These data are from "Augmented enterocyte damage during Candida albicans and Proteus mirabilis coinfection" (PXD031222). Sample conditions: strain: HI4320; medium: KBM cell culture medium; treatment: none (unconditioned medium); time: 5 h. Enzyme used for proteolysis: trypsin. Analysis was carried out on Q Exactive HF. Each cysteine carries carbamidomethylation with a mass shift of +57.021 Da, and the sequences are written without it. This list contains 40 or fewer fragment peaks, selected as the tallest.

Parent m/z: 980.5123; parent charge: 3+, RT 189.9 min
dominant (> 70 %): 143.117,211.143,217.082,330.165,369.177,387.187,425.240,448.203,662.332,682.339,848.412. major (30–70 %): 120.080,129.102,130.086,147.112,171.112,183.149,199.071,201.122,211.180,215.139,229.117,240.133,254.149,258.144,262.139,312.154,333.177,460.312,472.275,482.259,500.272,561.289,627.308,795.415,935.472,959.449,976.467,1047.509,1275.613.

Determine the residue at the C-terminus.
Residue: lysine (K).

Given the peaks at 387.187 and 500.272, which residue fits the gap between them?
Between the peaks lies a gap of 113.085, matching leucine or isoleucine (L/I), for which the residue mass is 113.084.

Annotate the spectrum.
[(387.187, "b4"), (448.203, "y4"), (217.082, "internal SE"), (848.412, "y7"), (369.177, "b4-H2O"), (662.332, "y6"), (211.143, "internal LP"), (330.165, "internal ISE"), (143.117, "a2"), (425.240, "internal PLVD"), (472.275, "a5"), (561.289, "y5"), (333.177, "y3"), (1275.613, "y11"), (1047.509, "y9"), (500.272, "b5"), (171.112, "b2"), (976.467, "y8"), (183.149, "internal LP-CO"), (215.139, "internal TL"), (129.102, "y1-H2O"), (147.112, "y1"), (240.133, "b3-H2O"), (201.122, "internal IS"), (262.139, "y2"), (959.449, "y8-NH3"), (482.259, "b5-H2O"), (258.144, "b3"), (199.071, "internal SE-H2O"), (229.117, "internal DL"), (130.086, "y1-NH3"), (935.472, "y17-H2O 2+"), (312.154, "internal ISE-H2O")]

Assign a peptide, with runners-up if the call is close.
#1 GISELPLVDGAELGTLVDLAQWTLDADK: firm

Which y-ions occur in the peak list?
y1, y2, y3, y4, y5, y6, y7, y8, y9 and y11.

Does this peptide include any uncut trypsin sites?
None.